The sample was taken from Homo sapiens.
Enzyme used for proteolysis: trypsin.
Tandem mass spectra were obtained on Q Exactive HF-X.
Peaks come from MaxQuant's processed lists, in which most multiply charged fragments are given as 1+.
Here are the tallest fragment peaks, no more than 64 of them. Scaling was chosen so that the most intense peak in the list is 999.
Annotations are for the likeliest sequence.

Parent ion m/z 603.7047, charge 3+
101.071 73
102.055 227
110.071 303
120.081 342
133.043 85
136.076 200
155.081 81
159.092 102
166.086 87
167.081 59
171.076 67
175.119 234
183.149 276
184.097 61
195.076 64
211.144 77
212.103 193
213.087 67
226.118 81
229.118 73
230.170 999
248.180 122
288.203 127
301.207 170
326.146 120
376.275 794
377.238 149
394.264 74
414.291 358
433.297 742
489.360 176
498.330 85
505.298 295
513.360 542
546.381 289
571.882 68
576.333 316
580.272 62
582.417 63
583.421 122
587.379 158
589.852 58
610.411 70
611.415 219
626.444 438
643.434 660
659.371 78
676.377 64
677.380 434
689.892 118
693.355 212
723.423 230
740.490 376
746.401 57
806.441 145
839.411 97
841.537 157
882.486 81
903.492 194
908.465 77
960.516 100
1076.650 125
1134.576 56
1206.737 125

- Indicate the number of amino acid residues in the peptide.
  13 residues in total.

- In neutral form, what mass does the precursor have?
  1808.092 Da. Working: subtract the proton mass 1.00728 from the m/z, then multiply by 3.

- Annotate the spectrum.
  {"intact tag": 230.170, "b1": 301.207, "int PNN": 326.146, "y1": 376.275, "b2": 414.291, "y2": 433.297, "b3": 513.360, "y3": 546.381, "b4": 626.444, "y4": 643.434, "y11-NH3++": 689.892, "b5": 740.490, "b6": 841.537}

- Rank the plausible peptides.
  {"[TMT6plex]-ALVLNTPNNPLGK[TMT6plex]": "99%"}

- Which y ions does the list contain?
  y1, y2, y3 and y4.

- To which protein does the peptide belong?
  Kynurenine--oxoglutarate transaminase 1 (KYAT1, Q16773), residues 177 to 189.

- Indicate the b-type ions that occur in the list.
  b1, b2, b3, b4, b5 and b6.